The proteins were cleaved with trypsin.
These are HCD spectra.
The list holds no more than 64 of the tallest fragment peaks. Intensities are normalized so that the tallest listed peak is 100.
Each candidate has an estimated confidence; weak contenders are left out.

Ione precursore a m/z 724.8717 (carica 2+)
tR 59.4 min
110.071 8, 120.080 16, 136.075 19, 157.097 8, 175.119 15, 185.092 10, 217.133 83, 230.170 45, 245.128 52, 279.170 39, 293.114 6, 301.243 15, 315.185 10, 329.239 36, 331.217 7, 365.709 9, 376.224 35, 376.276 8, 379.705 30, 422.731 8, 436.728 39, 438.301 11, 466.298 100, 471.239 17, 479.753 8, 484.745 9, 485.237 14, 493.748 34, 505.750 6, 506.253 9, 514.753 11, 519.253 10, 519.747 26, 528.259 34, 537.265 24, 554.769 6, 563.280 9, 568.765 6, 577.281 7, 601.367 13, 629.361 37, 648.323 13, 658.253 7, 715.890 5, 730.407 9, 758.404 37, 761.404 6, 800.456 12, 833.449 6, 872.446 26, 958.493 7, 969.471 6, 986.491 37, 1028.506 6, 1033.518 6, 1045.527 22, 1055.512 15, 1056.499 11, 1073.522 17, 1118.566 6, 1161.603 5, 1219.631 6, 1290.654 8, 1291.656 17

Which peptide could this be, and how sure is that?
(tmt)-VHYENNSPFL
Confidence: secure, 99%
Runners-up: none in contention

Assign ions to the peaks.
466.298 -> b2; 217.133 -> int PF-CO; 245.128 -> int PF; 230.170 -> tag ion; 436.728 -> b5^2; 279.170 -> y2; 986.491 -> b6; 629.361 -> b3; 758.404 -> b4; 329.239 -> b1; 376.224 -> y3; 528.259 -> b7-H2O^2; 493.748 -> b6^2; 872.446 -> b5; 537.265 -> b7^2; 1045.527 -> a7; 136.075 -> imm(Y); 1073.522 -> b7; 120.080 -> imm(F); 301.243 -> a1; 1055.512 -> b7-H2O; 485.237 -> b6-NH3^2; 601.367 -> a3; 1056.499 -> b7-NH3; 438.301 -> a2; 185.092 -> int SP; 484.745 -> b6-H2O^2; 730.407 -> a4; 110.071 -> imm(H); 157.097 -> int SP-CO; 577.281 -> b8-NH3^2; 958.493 -> a6; 293.114 -> int YE; 969.471 -> b6-NH3